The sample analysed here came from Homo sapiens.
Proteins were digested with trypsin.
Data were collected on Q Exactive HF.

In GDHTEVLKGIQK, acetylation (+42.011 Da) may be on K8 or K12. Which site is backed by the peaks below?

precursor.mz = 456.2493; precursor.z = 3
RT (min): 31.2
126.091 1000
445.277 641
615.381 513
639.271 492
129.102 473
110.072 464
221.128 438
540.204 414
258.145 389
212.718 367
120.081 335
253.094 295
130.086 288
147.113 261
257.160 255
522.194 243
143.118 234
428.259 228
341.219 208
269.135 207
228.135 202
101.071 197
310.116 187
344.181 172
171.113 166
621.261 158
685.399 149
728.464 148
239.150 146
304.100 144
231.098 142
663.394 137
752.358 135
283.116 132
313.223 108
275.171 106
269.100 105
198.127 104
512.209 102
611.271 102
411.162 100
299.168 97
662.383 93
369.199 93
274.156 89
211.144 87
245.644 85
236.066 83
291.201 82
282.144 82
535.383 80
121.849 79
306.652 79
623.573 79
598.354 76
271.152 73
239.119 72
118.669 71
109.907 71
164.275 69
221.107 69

With the modification at K8, the peptide reads GDHTEVLK(ac)GIQK. On the basis of y1 at 147.113, y2 at 275.171 and y4 at 445.277, the site that fits is K8, not K12.

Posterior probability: 0.99
Assignments: 147.113 = y1 | 275.171 = y2 | 445.277 = y4 | 615.381 = y5 | 728.464 = y6 | 310.116 = b3 | 411.162 = b4 | 540.204 = b5 | 639.271 = b6 | 752.358 = b7 | 129.102 = y1-H2O | 130.086 = y1-NH3 | 257.160 = y2-H2O | 258.145 = y2-NH3 | 598.354 = y5-NH3 | 522.194 = b5-H2O | 621.261 = b6-H2O | 512.209 = a5 | 341.219 = internal LK(ac)G | 101.071 = Imm-Q | 110.072 = Imm-H | 126.091 = Imm-K(ac)-NH3 | 143.118 = Imm-K(ac)